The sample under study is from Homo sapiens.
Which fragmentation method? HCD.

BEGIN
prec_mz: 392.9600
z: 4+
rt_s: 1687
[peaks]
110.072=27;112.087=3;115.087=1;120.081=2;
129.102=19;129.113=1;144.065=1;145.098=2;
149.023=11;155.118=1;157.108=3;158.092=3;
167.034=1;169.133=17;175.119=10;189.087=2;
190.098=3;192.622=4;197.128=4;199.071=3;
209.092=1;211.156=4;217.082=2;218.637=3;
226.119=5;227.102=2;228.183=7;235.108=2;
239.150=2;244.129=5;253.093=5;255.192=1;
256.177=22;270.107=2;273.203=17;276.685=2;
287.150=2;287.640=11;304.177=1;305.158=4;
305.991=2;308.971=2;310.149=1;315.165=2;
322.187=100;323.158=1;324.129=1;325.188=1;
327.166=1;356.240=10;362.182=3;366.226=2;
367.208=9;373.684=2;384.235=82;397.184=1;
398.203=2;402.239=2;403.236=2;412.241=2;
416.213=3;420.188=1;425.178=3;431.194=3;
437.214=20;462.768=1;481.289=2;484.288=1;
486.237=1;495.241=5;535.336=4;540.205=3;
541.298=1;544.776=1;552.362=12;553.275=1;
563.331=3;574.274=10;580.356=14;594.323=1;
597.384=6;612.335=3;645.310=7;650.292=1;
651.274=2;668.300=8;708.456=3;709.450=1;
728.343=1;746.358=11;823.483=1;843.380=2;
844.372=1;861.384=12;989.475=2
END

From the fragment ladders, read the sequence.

The precursor is at m/z 392.9600, its charge is 4+, and its neutral mass is 1567.811 Da.

Take water plus a proton (19.018) as the start and read the y series from the C-terminus:
y1 175.119: +156.101 = R
y2 322.187: +147.068 = F
y3 437.214: +115.027 = D
y4 574.274: +137.060 = H
y5 645.310: +71.036 = A
y6 746.358: +101.048 = T
y7 861.384: +115.026 = D
y8 989.475: +128.091 = K
The gap from the last y ion to the whole peptide (MH+) is 579.34, which corresponds to an unread stretch

We read the b series from the N-terminus, starting from a proton (1.007):
b2 256.177: +255.170 = possibly R + V (order not shown)
b3 384.235: +128.058 = Q
b4 481.289: +97.054 = P
b5 580.356: +99.067 = V
b6 708.456: +128.100 = K
b7 823.483: +115.027 = D

Sequence with mass gaps: {255.170}QPVKDTAHDFR.

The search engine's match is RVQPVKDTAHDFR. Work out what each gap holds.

255.170 Da is RV, whose residues add up to 255.170.
Whole peptide: calculated 1567.822 Da, measured 1567.811.

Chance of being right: 99%
Peak labels: y1 at 175.119 | y2 at 322.187 | y3 at 437.214 | y4 at 574.274 | y4^2 at 287.640 | y5 at 645.310 | y5^2 at 323.158 | y6 at 746.358 | y6^2 at 373.684 | y7 at 861.384 | y7^2 at 431.194 | y8 at 989.475 | y8^2 at 495.241 | y9^2 at 544.776 | b2 at 256.177 | b3 at 384.235 | b3^2 at 192.622 | b4 at 481.289 | b5 at 580.356 | b6 at 708.456 | b7 at 823.483 | b7^2 at 412.241 | b8^2 at 462.768 | y1-18 at 157.108 | y1-17 at 158.092 | y2-18 at 304.177 | y2-17 at 305.158 | y3-17 at 420.188 | y6-18 at 728.343 | y7-18 at 843.380 | y8-18^2 at 486.237 | b2-17 at 239.150 | b2-17^2 at 120.081 | b3-18 at 366.226 | b3-17 at 367.208 | b5-17 at 563.331 | b7-18^2 at 403.236 | a1 at 129.113 | a2 at 228.183 | a3 at 356.240 | a5 at 552.362 | int. PV-28 at 169.133 | int. DT-28 at 189.087 | int. PV at 197.128 | int. DT-18 at 199.071 | int. DT at 217.082 | int. QP at 226.119 | int. KD at 244.129 | int. HD at 253.093 | int. TAH at 310.149 | int. AHD at 324.129 | int. VQP at 325.188 | int. KDTA at 416.213 | int. DTAH at 425.178 | int. PVKDT at 541.298 | int. PVKDTA at 612.335 | imm H at 110.072 | imm R-17 at 112.087